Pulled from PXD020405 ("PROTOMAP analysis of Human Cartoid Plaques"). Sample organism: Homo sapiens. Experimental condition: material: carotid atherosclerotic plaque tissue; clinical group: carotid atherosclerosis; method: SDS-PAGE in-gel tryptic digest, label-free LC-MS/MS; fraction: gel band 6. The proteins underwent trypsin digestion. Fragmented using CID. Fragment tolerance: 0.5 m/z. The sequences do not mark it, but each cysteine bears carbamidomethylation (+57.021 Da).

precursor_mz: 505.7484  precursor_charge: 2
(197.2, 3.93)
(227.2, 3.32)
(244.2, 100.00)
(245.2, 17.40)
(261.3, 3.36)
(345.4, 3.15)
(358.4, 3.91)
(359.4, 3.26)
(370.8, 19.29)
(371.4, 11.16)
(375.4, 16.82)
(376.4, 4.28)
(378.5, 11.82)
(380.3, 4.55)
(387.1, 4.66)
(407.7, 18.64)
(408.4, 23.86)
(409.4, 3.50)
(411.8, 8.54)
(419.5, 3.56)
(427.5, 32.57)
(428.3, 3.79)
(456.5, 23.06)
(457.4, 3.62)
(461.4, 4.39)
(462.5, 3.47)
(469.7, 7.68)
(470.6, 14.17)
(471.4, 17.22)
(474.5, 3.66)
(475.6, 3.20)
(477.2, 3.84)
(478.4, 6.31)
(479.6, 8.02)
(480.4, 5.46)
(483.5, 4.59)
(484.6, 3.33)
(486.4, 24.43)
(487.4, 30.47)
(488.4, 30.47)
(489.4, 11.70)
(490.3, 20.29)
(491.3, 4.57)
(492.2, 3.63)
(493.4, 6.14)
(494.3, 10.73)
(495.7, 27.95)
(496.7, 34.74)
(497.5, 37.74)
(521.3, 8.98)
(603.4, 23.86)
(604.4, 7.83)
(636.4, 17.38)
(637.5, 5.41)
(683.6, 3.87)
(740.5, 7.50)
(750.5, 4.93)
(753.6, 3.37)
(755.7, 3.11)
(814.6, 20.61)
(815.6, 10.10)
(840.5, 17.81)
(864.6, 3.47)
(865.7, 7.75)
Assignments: 408.4 (y3 +FNK), 521.3 (y4 +I), 636.4 (y5 +D), 375.4 (b3 +LM(+15.99)N), 490.3 (b4 +D), 603.4 (b5 +I), 864.6 (b7 +FN), 358.4 (b3-17), 496.7 (parent-18(2+)), 376.4 (b3 M+1), 409.4 (y3 M+1), 491.3 (b4 M+1), 604.4 (b5 M+1), 637.5 (y5 M+1)
Putative peptide: LM(+15.99)NDIFNK - low
Precursor neutral mass: 1009.482 Da